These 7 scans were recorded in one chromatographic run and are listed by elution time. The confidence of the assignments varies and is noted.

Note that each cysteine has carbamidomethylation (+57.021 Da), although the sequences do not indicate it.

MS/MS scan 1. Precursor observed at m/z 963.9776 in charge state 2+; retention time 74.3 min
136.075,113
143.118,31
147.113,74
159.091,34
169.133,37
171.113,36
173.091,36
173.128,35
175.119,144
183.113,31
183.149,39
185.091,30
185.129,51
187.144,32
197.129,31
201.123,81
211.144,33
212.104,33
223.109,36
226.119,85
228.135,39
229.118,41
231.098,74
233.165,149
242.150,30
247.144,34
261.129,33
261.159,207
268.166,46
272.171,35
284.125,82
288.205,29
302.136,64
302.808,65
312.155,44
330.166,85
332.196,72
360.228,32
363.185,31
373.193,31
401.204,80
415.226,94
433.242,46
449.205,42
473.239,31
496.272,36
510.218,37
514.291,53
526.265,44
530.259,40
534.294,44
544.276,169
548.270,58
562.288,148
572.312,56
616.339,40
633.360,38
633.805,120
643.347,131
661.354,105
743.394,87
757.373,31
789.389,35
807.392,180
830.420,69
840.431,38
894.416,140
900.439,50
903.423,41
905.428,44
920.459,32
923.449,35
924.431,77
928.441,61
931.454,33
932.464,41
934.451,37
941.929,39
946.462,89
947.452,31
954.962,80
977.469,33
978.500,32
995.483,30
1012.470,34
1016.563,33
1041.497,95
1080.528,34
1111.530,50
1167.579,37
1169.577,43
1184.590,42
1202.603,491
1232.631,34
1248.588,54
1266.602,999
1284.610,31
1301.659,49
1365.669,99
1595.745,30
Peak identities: 147.113: y1 +K, 363.185: y3 +SE, 510.218: y4 +M[Oxidation], 807.392: y7 +PSL, 894.416: y8 +S, 1041.497: y9 +F, 1266.602: y11 +PQ, 633.805: y11++, 1365.669: y12 +V, 1595.745: y14 +TE, 261.159: b2 +FL, 332.196: b3 +A, 433.242: b4 +T, 562.288: b5 +E, 661.354: b6 +V, 743.394: y7-CH4SO, 789.389: y7-H2O, 830.420: y8-CH4SO, 1202.603: y11-CH4SO, 1248.588: y11-H2O, 415.226: b4-H2O, 544.276: b5-H2O, 643.347: b6-H2O, 233.165: a2, 534.294: a5, 633.360: a6, 954.962: precursor-H2O++, 169.133: int. VP-CO, 173.091: int. AT, 173.128: int. SL-CO, 183.113: int. SL-H2O, 185.091: int. SP, 185.129: int. LA, 197.129: int. VP, 201.123: int. SL, 226.119: int. PQ, 229.118: int. EV, 231.098: int. TE, 261.129: int. LM[Oxidation], 284.125: int. ATE-H2O, 302.136: int. ATE, 312.155: int. TEV-H2O, 330.166: int. TEV, 401.204: int. ATEV
Top hit: FLATEVPQFSPSLM[Oxidation]SEK (confidence 0.99)
Chemical formula: C87H135N19O28S
Explained intensity: 66%

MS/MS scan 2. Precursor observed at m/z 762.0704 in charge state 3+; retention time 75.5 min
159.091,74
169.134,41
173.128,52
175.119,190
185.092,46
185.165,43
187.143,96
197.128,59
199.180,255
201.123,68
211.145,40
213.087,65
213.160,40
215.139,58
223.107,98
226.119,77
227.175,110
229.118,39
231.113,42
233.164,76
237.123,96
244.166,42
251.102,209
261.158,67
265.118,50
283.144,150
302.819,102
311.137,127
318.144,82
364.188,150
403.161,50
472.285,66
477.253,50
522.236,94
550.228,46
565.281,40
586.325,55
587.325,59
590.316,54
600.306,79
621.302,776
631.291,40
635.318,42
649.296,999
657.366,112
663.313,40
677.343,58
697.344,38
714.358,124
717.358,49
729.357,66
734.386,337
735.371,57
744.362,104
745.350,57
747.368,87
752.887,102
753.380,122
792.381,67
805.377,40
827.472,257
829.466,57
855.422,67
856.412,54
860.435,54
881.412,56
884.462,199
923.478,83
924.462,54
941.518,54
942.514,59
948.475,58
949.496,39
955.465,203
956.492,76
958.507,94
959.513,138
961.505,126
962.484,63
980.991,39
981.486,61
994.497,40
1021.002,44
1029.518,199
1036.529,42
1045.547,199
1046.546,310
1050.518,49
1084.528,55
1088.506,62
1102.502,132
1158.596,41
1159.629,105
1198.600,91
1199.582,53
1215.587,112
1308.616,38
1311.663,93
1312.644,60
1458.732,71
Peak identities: 175.119: y1 +R, 714.358: y5, 884.462: y7 +GL, 1311.663: y11, 1458.732: y12 +F, 923.478: y16++, 980.991: y17++ +D, 1029.518: y18++ +P, 227.175: b2 +IL, 1021.002: y18-NH3++, 1046.546: b19-H2O++, 199.180: a2, 981.486: y17++ M+1
Top hit: ILPDGTTKFINEAGLNYYVR (confidence 0.99)
Chemical formula: C105H162N26O31
Explained intensity: 17%

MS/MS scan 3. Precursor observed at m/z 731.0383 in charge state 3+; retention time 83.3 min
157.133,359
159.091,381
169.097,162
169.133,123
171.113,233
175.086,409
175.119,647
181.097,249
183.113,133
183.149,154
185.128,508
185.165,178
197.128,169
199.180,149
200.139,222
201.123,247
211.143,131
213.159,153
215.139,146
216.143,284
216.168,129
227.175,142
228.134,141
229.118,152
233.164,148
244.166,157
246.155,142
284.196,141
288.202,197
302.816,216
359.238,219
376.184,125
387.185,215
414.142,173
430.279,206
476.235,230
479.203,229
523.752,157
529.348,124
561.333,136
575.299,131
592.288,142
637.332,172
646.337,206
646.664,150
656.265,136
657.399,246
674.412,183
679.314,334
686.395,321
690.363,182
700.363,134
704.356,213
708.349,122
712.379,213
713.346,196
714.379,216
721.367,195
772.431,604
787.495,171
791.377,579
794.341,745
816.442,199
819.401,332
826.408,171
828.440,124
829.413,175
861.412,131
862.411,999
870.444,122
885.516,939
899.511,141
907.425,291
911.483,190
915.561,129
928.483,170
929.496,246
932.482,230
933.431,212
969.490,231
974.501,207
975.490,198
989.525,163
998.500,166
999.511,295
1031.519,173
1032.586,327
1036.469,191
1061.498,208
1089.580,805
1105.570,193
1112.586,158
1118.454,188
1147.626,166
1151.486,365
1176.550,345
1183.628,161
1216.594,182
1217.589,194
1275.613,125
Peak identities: 476.235: y4, 575.299: y5 +V, 704.356: y6 +E, 791.377: y7 +S, 862.411: y8 +A, 975.490: y9 +I, 1217.589: y12 +GAN, 171.113: b2 +LG, 284.196: b3 +I, 714.379: b7, 974.501: b9 +LM[Oxidation], 1031.519: b10 +G, 1216.594: b12 +AN, 387.185: y3-H2O
Top hit: LGIPM[Oxidation]SVLM[Oxidation]GANIASEVAEEK (confidence 0.99)
Chemical formula: C93H159N23O33S2
Explained intensity: 16%
Probable second peptide in the scan: GNWGYLDQVAALR, 2+, precursor 731.88. Ions: 175.119: y1, 288.202: y2, 359.238: y3, 430.279: y4, 657.399: y6, 772.431: y7, 885.516: y8

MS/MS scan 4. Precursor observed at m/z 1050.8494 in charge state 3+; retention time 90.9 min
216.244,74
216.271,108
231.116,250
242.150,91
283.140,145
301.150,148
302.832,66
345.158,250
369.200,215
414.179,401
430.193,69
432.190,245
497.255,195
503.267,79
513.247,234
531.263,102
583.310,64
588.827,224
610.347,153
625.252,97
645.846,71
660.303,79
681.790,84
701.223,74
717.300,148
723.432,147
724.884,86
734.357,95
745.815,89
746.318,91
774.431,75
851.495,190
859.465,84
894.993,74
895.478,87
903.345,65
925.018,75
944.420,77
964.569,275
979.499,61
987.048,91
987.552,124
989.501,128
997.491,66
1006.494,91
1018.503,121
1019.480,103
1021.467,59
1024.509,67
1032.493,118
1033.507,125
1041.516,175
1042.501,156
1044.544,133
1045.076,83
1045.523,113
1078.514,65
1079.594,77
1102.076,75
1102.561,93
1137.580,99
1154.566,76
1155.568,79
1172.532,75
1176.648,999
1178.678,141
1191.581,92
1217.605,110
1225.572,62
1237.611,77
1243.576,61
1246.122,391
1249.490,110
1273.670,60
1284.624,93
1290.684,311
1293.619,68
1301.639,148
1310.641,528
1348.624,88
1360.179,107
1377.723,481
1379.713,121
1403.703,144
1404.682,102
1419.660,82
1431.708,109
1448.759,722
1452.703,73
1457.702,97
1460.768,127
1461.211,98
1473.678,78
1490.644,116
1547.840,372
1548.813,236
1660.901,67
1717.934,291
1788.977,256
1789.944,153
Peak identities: 369.200: y3 +GHR, 497.255: y4 +Q, 610.347: y5 +L, 723.432: y6 +L, 851.495: y7 +Q, 964.569: y8 +L, 1079.594: y9 +D, 1176.648: y10 +P, 588.827: y10++, 1290.684: y11 +N, 645.846: y11++, 1377.723: y12 +S, 1448.759: y13 +A, 724.884: y13++, 1547.840: y14 +V, 774.431: y14++, 1660.901: y15 +L, 1717.934: y16 +G, 859.465: y16++, 1788.977: y17 +A, 894.993: y17++, 987.048: y19++ +AL, 1044.544: y20++ +D, 1102.076: y21++ +D, 1137.580: y22++ +A, 1217.605: y23++ +C, 1246.122: y24++ +G, 1310.641: y25++ +E, 1360.179: y26++ +V, 1403.703: y27++ +S, 231.116: b2 +MV, 345.158: b3 +N, 432.190: b4 +S, 531.263: b5 +V, 660.303: b6 +E, 1249.490: b12, 1490.644: b15 +LAG, 1273.670: y11-NH3, 1431.708: y13-NH3, 1237.611: y24-NH3++, 1301.639: y25-H2O++, 414.179: b4-H2O, 513.247: b5-H2O, 503.267: a5, 242.150: int. LQ, 283.140: int. VNS-H2O, 301.150: int. VNS, 430.193: int. NSVE, 987.552: y19++ M+1
Top hit: MVNSVEGCADDALAGLVASNPDLQLLQGHR (confidence 0.99)
Chemical formula: C131H216N40O46S2
Explained intensity: 67%

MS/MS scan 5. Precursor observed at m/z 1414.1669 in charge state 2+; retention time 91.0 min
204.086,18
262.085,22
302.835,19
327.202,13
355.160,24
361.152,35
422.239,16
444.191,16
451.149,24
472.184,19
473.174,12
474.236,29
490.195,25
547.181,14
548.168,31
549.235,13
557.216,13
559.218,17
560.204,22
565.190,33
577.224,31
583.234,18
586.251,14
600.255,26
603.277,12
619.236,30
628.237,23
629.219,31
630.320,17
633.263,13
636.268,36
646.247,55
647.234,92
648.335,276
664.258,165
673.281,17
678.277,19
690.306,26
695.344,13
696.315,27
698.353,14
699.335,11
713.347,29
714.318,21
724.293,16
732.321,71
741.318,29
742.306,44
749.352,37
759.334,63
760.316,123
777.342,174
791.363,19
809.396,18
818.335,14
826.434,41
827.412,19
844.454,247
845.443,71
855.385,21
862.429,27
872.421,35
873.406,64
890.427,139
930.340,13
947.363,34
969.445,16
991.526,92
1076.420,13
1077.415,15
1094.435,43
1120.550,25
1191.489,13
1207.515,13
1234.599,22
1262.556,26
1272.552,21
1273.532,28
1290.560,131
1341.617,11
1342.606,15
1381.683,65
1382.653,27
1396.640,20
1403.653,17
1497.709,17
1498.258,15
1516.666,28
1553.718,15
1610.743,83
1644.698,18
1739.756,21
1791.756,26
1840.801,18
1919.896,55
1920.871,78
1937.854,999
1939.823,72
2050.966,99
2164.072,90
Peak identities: 422.239: y3 +QFK, 648.335: y5 +PE, 844.454: y7 +PV, 991.526: y8 +F, 1120.550: y9 +E, 1234.599: y10 +N, 1381.683: y11 +F, 1553.718: y13 +GD, 1610.743: y14 +G, 969.445: y17++ +PTE, 2050.966: y18 +I, 2164.072: y19 +L, 451.149: b4, 565.190: b5 +N, 664.258: b6 +V, 777.342: b7 +L, 890.427: b8 +I, 630.320: y5-H2O, 826.434: y7-H2O, 1920.871: y17-NH3, 547.181: b5-H2O, 548.168: b5-NH3, 646.247: b6-H2O, 647.234: b6-NH3, 713.347: b7-CH4SO, 759.334: b7-H2O, 760.316: b7-NH3, 872.421: b8-H2O, 873.406: b8-NH3, 636.268: a6, 749.352: a7, 862.429: a8, 262.085: int. M[Oxidation]N, 327.202: int. NVL, 355.160: int. PEQ, 361.152: int. M[Oxidation]NV, 474.236: int. M[Oxidation]NVL, 490.195: int. EM[Oxidation]NV, 557.216: int. PTEGGD, 698.353: int. PVPEQF
Top hit: SSEM[Oxidation]NVLIPTEGGDFNEFPVPEQFK (confidence 0.99)
Chemical formula: C126H187N29O43S
Explained intensity: 50%

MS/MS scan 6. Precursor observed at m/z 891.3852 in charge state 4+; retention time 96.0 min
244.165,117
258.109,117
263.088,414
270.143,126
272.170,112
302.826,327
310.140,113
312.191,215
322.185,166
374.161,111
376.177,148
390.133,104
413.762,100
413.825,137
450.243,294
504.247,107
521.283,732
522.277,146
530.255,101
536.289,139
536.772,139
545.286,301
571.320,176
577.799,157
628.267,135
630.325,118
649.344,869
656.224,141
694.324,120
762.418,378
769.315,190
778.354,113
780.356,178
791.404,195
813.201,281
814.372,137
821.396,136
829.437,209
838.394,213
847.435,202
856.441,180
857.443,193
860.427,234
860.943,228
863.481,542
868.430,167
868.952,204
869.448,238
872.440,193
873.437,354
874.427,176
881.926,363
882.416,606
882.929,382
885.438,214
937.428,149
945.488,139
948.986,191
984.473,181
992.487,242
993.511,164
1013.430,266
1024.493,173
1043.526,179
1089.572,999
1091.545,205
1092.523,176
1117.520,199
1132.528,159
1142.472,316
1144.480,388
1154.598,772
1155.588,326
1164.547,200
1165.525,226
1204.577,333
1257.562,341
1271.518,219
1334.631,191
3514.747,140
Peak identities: 322.185: y2 +FR, 450.243: y3 +Q, 521.283: y4 +A, 649.344: y5 +Q, 762.418: y6 +L, 863.481: y7 +T, 1089.572: y9 +PE, 545.286: y9++, 1204.577: y10 +D, 263.088: b2 +MM, 376.177: b3 +L, 1144.480: b10, 1257.562: b11 +L, 504.247: y4-NH3, 536.289: y9-H2O++, 536.772: y9-NH3++, 390.133: int. MEE
Top hit: MMLPPECGDLLMEEYM[Oxidation]GDTEDPETLQAQFR (confidence 0.50); MMLPPECGDLLM[Oxidation]EEYMGDTEDPETLQAQFR (confidence 0.40)
These differ only in where the modification sits.

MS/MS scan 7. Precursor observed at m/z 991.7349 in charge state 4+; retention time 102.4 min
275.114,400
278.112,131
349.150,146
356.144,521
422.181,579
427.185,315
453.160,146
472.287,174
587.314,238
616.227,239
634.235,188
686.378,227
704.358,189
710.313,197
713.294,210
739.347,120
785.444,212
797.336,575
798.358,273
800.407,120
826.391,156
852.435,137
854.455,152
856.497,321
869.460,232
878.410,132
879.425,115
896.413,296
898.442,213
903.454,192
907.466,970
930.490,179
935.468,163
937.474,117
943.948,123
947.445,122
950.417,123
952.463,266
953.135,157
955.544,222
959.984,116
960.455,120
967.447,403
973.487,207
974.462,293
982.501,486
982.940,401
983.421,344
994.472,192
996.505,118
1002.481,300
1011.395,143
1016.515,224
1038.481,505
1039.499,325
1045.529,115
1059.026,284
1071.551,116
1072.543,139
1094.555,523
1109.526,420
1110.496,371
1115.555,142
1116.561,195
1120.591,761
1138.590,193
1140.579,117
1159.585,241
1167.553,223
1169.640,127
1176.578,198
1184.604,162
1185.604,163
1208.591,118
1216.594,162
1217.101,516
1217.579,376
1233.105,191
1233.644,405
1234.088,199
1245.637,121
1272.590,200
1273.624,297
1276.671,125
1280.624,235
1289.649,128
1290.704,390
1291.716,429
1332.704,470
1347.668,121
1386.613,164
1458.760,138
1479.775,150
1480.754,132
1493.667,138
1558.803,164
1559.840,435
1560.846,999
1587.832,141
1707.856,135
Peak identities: 710.313: y6, 797.336: y7 +S, 896.413: y8 +V, 967.447: y9 +A, 1038.481: y10 +A, 1109.526: y11 +A, 1272.590: y12 +Y, 1386.613: y13 +N, 937.474: b8, 1002.481: b17++, 1059.026: b18++ +L, 1094.555: b19++ +A, 1233.105: b21++ +YN, 1289.649: b22++ +L, 952.463: b24+++ +NY, 878.410: y8-H2O, 950.417: y9-NH3, 943.948: b16-H2O++, 1167.553: b20-NH3++, 1280.624: b22-H2O++, 349.150: int. AYN
Top hit: KIQGTFDFFGFNHYTTVLAYNLNYAAAVSSFDADR (confidence 0.90)
Chemical formula: C184H259N45O54
Explained intensity: 22%

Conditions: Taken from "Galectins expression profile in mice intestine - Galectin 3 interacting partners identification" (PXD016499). Source organism: Mus musculus. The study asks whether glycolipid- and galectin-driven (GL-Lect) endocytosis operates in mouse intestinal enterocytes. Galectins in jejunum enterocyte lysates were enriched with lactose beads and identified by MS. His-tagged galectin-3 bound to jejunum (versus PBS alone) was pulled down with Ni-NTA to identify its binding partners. Recorded for this sample: strain: C57BL/6; material: jejunum enterocytes. Proteolysis was carried out with trypsin. Frag. method: HCD.